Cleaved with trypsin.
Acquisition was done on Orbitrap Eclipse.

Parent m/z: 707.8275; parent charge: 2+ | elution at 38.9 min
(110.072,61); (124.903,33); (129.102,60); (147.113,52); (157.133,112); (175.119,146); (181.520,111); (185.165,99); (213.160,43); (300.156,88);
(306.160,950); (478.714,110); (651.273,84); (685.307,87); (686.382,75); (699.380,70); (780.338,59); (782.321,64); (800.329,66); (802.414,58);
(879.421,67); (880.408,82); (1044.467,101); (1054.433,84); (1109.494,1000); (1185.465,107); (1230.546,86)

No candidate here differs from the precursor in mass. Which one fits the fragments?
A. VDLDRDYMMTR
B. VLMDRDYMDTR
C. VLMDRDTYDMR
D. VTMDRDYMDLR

C, that is, VLMDRDTYDMR. Compare the matched b and y ions: 2 for A, 5 for B, 7 for C and 1 for D.

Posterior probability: 0.99
Assigned peaks: y1 (175.119), a2 (185.165), b2 (213.160), y2 (306.160), y7^2 (478.714), y5 (685.307), y6-18 (782.321), y6 (800.329), y8-17 (1054.433), b9 (1109.494), y9-17 (1185.465)